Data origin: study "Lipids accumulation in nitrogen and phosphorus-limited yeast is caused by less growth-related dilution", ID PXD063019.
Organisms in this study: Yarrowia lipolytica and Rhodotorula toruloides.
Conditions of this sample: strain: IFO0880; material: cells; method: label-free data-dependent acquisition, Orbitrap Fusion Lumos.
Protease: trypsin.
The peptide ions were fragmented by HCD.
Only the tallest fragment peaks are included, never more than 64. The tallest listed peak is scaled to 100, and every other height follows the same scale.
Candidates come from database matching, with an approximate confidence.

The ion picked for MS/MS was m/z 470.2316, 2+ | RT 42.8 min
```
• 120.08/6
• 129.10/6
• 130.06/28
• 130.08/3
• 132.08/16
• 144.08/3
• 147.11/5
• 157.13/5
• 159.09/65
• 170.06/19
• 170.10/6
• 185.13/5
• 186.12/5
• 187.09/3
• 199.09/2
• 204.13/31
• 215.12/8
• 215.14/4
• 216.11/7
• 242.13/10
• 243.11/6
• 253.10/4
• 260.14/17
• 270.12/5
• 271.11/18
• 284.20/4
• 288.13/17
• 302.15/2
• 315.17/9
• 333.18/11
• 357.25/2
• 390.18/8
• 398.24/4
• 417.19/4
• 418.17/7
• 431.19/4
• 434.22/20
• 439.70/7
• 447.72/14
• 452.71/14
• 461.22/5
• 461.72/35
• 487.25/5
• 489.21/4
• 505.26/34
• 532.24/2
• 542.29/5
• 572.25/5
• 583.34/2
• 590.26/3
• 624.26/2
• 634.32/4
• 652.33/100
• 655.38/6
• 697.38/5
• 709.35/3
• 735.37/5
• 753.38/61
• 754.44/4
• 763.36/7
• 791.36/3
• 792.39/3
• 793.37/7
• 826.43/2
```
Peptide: WTFATEGK (99%)
Formula: C44H62N10O13
Precursor mass error: -1.2 ppm
Share of listed intensity explained: 62%
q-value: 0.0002
Order not shown by the fragments: none
Peak annotations: 120.08 is imm F | 129.10 is y1-H2O+ | 130.08 is y1-NH3+ | 147.11 is y1+ | 159.09 is imm W | 186.12 is y2-H2O+ | 204.13 is y2+ | 260.14 is a2+ | 270.12 is b2-H2O+ | 288.13 is b2+ | 315.17 is y3-H2O+ | 333.18 is y3+ | 417.19 is b3-H2O+ | 434.22 is y4+ | 461.22 is p-H2O++ | 461.72 is p-NH3++ | 487.25 is y5-H2O+ | 505.26 is y5+ | 634.32 is y6-H2O+ | 652.33 is y6+ | 735.37 is y7-H2O+ | 753.38 is y7+